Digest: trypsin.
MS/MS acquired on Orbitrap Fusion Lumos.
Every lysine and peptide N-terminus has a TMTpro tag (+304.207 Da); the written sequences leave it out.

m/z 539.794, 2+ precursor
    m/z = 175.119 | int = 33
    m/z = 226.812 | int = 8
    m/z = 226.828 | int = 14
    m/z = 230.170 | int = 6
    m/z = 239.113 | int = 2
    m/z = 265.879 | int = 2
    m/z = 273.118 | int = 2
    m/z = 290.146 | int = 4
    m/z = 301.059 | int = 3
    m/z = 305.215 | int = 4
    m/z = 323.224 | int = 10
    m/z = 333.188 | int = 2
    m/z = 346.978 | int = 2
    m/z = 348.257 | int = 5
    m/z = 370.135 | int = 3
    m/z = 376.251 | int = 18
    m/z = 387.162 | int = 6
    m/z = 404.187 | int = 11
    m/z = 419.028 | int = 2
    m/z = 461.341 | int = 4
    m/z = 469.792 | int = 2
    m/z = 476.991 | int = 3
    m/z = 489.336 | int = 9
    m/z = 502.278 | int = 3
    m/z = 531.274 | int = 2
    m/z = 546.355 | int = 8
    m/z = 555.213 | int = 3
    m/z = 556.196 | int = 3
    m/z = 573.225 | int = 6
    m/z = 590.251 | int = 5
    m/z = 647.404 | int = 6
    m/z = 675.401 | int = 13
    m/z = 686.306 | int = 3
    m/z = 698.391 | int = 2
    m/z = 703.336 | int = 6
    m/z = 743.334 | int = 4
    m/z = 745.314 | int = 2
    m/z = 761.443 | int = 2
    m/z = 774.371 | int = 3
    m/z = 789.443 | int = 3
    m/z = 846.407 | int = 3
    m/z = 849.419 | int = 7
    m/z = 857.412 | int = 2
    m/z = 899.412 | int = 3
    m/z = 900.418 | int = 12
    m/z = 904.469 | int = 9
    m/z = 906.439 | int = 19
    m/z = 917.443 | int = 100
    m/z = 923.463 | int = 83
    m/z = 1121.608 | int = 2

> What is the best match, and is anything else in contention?
AIGENDR 0.99

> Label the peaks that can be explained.
- y1, 175.119
- b1, 376.251
- b4, 675.401
- y3, 404.187
- b2, 489.336
- b6, 904.469
- b3, 546.355
- y3-NH3, 387.162
- a4, 647.404
- y6, 703.336
- y5-NH3, 573.225
- y5, 590.251
- a1, 348.257
- cleaved tag, 305.215
- a2, 461.341
- y2, 290.146
- y6-NH3, 686.306
- b5, 789.443
- a5, 761.443
- y2-NH3, 273.118

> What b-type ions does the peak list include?
b1, b2, b3, b4, b5 and b6.